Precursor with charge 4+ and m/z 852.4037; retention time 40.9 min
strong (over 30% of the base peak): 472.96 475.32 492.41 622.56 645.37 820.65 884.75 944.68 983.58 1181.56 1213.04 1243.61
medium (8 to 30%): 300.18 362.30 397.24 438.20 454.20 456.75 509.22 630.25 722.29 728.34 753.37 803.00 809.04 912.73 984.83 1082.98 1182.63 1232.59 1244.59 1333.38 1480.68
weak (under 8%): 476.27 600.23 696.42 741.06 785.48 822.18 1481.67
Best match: (tmtpro)-GLP(ox)GPP(ox)GAP(ox)GPQGFQGPP(ox)GEP(ox)GEP(ox)GGSGPM(ox)GPR
Conf.: 20%
Also possible: (tmtpro)-GLP(ox)GPP(ox)GAP(ox)GPQGFQGPP(ox)GEP(ox)GEP(ox)GGSGPMGP(ox)R, probability 10%; none of these, probability 70%
Measured neutral mass: 3405.586 Da
Peak identities, taking the likeliest candidate:
b8 983.58
y13^2 622.56
y10 944.68
y10^2 472.96
b2 475.32
y17^2 820.65
b4 645.37
b16^2 884.75
b8^2 492.41
y13 1243.61
b20^2 1082.98
b7^2 456.75
y13 13C 1244.59
y28^2 1333.38
b7 or y19^2 912.73
b1 362.30
y6 630.25

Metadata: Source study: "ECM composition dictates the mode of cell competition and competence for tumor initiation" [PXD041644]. Species sampled: Mus musculus. The sample: material: dermis. The proteins were cleaved with trypsin. Setup: Orbitrap Fusion Lumos, CID. Fragment masses are of low resolution, good to about 0.5 m/z.